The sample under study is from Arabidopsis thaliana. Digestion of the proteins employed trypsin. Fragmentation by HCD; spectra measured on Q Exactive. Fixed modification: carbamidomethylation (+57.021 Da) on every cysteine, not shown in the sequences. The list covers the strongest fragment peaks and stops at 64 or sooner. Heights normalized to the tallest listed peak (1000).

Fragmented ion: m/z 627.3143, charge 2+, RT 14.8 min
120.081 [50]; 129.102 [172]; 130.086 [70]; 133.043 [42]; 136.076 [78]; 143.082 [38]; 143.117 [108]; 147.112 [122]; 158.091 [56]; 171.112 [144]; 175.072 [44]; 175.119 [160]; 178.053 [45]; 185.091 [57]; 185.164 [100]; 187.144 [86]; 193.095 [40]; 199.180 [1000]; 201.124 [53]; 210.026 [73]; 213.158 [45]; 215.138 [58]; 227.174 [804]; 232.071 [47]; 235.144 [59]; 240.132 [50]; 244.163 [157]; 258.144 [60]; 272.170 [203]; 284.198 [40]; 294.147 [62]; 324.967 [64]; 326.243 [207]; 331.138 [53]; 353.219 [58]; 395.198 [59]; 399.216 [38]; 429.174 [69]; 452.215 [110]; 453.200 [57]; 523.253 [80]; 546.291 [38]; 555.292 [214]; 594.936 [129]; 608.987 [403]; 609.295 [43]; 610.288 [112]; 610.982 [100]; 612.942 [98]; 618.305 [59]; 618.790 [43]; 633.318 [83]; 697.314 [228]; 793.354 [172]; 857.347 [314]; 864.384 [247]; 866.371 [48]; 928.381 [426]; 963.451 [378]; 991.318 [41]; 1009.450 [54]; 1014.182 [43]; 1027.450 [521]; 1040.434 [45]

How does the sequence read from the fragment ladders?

The precursor ion at m/z 627.3143 carries charge 2+, so its neutral mass is 1252.614 Da.

Stepping through the y ions from the C-terminus, beginning from water plus a proton (19.018):
y1 147.112: +128.094 = K
y2 294.147: +147.035 = M(+15.99)
y3 395.198: +101.051 = T
y4 452.215: +57.017 = G
y5 523.253: +71.038 = A
y6 610.288: +87.035 = S
y7 697.314: +87.026 = S
y8 857.347: +160.033 = C(+57.02)
y9 928.381: +71.034 = A
y10 1027.450: +99.069 = V
From the final y ion to the full peptide (MH+): 226.17 = a mass that would fit L/I + L/I

b series | from N-terminus | start H+ (1.007):
b2 227.174: +226.167 = a mass that would fit L/I + L/I
b3 326.243: +99.069 = V

Partial sequence: <226.167>VACSSAGTM[+15.9949]K.

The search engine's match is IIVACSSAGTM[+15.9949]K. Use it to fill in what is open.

- II: calculated 226.168, observed 226.167
Total: 1252.616 Da calculated, 1252.614 Da from the precursor.

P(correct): 0.99
Peak annotations:
129.102 → y1-H2O
130.086 → y1-NH3
133.043 → immonium C(cam)
143.117 → internal-VA-CO
147.112 → y1
171.112 → internal-VA
175.072 → internal-SS
185.164 → internal-IV-CO
199.180 → a2
213.158 → internal-IV
227.174 → b2
284.198 → internal-IVA
294.147 → y2
326.243 → b3
395.198 → y3
429.174 → y8(2+)
452.215 → y4
523.253 → y5
610.288 → y6
618.305 → p-H2O(2+)
633.318 → y7-CH4SO
697.314 → y7
857.347 → y8
864.384 → y9-CH4SO
928.381 → y9
963.451 → y10-CH4SO
1009.450 → y10-H2O
1027.450 → y10